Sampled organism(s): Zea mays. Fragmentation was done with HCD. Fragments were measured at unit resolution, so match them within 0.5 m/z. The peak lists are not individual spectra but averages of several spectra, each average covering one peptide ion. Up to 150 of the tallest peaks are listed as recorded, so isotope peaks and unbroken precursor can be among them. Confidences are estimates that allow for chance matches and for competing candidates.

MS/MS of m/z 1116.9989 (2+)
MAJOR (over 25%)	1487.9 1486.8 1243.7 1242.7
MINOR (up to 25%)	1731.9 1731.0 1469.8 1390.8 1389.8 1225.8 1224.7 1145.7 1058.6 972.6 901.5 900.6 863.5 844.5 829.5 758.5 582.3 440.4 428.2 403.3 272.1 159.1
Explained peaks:
403.3,y5
758.5,y10
829.5,y11
900.6,y12
1058.6,y14
1145.7,y15
1242.7,y16
1389.8,y17
1486.8,y18
1731.0,y20
844.5,b8
272.1,y3-NH3
1224.7,y16-H2O
1469.8,y18-NH3
159.1,imm. W
901.5,y12 isotope
1243.7,y16 isotope
1390.8,y17 isotope
1487.9,y18 isotope
ID: GGDSWDEPFPSSAAAAAAAAGGGGR
Match confidence: 90%
Formula: C94H137N29O35
Share of listed intensity explained: 92%
Order not shown by the fragments: G1-W5, D6-E7, S12-A13, G21-R25